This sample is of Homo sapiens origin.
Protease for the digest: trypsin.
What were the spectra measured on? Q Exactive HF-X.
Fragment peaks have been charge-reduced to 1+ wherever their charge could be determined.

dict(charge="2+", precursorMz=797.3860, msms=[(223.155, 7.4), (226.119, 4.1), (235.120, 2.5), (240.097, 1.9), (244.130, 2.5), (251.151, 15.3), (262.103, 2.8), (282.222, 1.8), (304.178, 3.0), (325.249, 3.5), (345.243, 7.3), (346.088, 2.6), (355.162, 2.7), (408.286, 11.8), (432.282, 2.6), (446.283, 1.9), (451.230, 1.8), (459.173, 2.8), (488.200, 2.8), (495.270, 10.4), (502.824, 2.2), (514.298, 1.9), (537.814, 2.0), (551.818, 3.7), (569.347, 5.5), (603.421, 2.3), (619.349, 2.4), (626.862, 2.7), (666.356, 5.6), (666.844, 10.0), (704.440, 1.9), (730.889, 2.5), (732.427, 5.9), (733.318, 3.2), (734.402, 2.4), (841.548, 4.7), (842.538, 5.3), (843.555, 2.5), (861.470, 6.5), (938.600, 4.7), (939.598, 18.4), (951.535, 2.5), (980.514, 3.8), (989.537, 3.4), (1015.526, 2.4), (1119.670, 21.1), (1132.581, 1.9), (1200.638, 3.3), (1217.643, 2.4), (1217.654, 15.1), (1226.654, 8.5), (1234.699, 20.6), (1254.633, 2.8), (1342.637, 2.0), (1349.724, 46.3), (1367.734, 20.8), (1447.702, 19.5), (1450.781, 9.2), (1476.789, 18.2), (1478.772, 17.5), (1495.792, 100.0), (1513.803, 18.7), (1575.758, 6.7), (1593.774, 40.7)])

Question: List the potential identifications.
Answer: R[+6.0201]R[+6.0201]T[+79.9663]LLEQLDDDQ
P(correct): 0.99

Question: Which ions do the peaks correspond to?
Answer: y2 (262.103), b2 (325.249), b4 (619.349), b5 (732.427), b6 (861.470), b7 (989.537), b7 2+ (495.270), b8 2+ (551.818), b9 (1217.643), b10 2+ (666.844), b11 (1447.702), b3-H3PO4 (408.286), b7-H3PO4 2+ (446.283), b8-H3PO4 2+ (502.824), b9-H3PO4 (1119.670), b9-NH3 (1200.638), b10-H3PO4 (1234.699), b11-H3PO4 (1349.724), a5 (704.440), precursor (1593.774), internal-DDD (346.088), internal-LDDD (459.173)

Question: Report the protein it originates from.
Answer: Pre-mRNA-processing factor 40 homolog A (PRPF40A, O75400), residues 946 to 957.

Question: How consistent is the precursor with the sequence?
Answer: Calculated m/z 797.3872 implies an error of -1.5 ppm.

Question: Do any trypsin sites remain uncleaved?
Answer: No.

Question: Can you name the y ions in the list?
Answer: y2.